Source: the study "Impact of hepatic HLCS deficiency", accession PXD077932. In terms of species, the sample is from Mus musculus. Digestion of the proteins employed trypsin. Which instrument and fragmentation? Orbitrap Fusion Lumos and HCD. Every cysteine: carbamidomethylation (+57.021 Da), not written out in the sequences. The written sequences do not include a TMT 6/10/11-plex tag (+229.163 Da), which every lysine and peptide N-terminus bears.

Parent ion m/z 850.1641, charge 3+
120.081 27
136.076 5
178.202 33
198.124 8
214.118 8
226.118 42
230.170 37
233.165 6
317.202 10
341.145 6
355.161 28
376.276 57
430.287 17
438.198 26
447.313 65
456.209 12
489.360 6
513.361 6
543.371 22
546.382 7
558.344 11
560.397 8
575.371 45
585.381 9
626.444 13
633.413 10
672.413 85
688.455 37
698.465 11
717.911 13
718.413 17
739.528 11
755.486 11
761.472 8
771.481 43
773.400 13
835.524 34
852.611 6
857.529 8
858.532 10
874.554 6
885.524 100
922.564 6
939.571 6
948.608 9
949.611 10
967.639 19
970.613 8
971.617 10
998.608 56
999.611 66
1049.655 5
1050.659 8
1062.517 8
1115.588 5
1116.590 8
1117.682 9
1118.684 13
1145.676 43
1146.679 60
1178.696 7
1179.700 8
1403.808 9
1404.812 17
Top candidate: SLLEVNLFPQETLFLQAK, probability 0.99
Modified residues: only the fixed ones
Intensity explained: 75%
Backbone bonds with an ion: 16 of 17
Protein: FAS-associated factor 1 (Faf1, P54731)
Position in protein: 631-648
Organism: Mus musculus
Measured neutral mass: 2547.470 Da
Order not fixed by the main ion series: P9-Q10
Annotated peaks: 120.081 Imm-F; 198.124 internal-PQ-28; 214.118 internal-VN; 226.118 internal-PQ; 230.170 tag ion; 317.202 b1; 355.161 internal-PQE; 376.276 y1; 430.287 b2; 447.313 y2; 456.209 internal-PQET; 543.371 b3; 558.344 y3-17; 575.371 y3; 672.413 b4; 688.455 y4; 771.481 b5; 835.524 y5; 857.529 a6; 885.524 b6; 948.608 y6; 949.611 y6 isotope; 970.613 a7; 971.617 a7 isotope; 998.608 b7; 999.611 b7 isotope; 1049.655 y7; 1117.682 a8; 1145.676 b8; 1146.679 b8 isotope; 1178.696 y8; 1179.700 y8 isotope; 1403.808 y10